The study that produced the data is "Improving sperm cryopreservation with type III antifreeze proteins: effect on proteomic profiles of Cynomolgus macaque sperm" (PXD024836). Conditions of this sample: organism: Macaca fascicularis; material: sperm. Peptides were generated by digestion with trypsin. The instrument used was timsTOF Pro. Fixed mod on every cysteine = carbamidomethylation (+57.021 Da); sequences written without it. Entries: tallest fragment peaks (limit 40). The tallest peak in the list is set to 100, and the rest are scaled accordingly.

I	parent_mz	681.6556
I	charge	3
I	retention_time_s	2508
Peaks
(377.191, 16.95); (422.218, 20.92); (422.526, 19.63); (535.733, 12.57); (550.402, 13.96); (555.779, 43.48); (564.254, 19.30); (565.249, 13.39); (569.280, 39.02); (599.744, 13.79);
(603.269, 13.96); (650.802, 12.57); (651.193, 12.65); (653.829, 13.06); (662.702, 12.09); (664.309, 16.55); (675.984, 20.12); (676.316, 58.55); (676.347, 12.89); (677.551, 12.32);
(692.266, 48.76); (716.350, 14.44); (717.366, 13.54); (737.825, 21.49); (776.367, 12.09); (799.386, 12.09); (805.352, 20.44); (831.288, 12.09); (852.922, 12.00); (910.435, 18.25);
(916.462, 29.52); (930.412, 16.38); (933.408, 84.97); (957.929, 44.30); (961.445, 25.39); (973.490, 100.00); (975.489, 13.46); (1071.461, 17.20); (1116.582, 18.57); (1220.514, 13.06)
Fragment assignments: 422.218 = y4, 569.280 = y5 +F, 716.350 = y6 +F, 916.462 = y8 +SL, 973.490 = y9 +G, 555.779 = y10++ +H, 676.347 = y12++ +LQ, 799.386 = y14++ +MD, 957.929 = y17++ +GEM, 692.266 = b6, 805.352 = b7 +L, 933.408 = b8 +Q, 535.733 = b9++ +H, 564.254 = b10++ +G, 664.309 = b12++ +SL, 737.825 = b13++ +F, 675.984 = p-NH3+++
Peptide candidates:
1. KGEMMDLQHGSLFFSTSK (prob. 0.99)
Mods: none; Calculated mass: 2041.9601 Da; Mass error: -7.4 ppm; Cleavages seen: 10 of 17; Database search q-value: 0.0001; Residues whose order the peaks leave open: G2-M4, M5-D6, S11-L12, S15-K18